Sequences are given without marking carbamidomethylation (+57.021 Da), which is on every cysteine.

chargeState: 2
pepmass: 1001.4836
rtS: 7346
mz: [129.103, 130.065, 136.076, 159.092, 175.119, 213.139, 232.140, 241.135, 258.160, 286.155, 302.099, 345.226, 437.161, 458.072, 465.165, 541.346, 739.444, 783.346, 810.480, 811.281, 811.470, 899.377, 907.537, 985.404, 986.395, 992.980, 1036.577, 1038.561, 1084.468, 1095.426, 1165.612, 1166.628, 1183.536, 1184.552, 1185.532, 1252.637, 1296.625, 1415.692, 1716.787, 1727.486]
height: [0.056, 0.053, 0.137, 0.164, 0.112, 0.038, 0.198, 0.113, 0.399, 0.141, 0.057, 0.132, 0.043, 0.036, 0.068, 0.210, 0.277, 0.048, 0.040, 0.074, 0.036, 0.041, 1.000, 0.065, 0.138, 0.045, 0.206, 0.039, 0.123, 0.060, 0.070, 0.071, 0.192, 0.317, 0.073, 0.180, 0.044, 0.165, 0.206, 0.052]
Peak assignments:
- 175.12: y1+
- 232.14: y2+
- 345.23: y3+
- 541.35: y5+
- 739.44: y7+
- 810.48: y8+
- 907.54: y9+
- 1036.58: y10+
- 1165.61: y11+
- 1252.64: y12+
- 1716.79: y16+
- 286.16: b2+
- 1095.43: b9+
- 258.16: a2+
- 992.98: precursor-NH3++
- 302.10: internal N[Deamidated]GE
- 465.17: internal N[Deamidated]GEY
- 136.08: immonium Y
- 159.09: immonium W
Leading candidate: WVN[Deamidated]GEYSEEPAPTPVLGR
Confidence in the match: very strong, 99%
Also possible: none
Modified residues: deamidation on N3
Formula: C90H132N22O30
Mass error: +2.3 ppm
Bonds covered: 11 of 17
Protein match: Zinc finger protein castor homolog 1 (CASZ1, Q86V15)
Position in protein: 91-108
Organism: Homo sapiens
Neutral mass: 2000.953 Da

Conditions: The sample derives from Homo sapiens. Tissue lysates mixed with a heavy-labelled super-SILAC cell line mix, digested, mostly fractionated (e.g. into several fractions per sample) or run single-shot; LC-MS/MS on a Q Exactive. Conditions of this sample: strain: MCF7; material: cell line. Protease: trypsin. Fragmentation used: HCD.